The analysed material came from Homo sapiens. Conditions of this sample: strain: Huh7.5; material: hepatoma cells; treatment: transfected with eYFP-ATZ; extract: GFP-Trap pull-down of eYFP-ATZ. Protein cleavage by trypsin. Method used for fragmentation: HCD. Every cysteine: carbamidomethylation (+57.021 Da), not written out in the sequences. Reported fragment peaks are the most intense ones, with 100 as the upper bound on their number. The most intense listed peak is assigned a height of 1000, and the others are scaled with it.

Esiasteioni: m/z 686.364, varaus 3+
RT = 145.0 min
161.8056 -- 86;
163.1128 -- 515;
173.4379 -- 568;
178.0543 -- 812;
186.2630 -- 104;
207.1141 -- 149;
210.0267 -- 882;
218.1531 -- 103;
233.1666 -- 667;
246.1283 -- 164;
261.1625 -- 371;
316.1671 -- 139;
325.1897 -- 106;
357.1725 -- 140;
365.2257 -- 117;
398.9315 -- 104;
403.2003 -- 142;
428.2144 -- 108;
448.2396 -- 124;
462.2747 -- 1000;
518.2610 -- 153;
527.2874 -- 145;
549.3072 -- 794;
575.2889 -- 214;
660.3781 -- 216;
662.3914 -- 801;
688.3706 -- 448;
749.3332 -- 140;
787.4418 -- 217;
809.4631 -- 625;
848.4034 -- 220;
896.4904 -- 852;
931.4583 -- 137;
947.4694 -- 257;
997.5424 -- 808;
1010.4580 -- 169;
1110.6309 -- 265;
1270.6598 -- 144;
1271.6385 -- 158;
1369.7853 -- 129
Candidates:
1. LFADAGLVCITSFISPFAK, very high
Mods: only the fixed ones | Chemical formula: C97H149N21O26S | Theoretical neutral mass: 2056.0703 Da | Share of listed intensity explained: 63% | Bond coverage: 14 of 18 | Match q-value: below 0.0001
Fragment assignments: y2 (218.1531); a2 (233.1666); b2 (261.1625); internal PFA (316.1671); y3 (365.2257); internal SPFA (403.2003); y4 (462.2747); b5 (518.2610); y5 (549.3072); b6 (575.2889); a7 (660.3781); y6 (662.3914); b7 (688.3706); b8 (787.4418); y7 (809.4631); y8 (896.4904); b9 (947.4694); y9 (997.5424); y10 (1110.6309); y11 (1270.6598)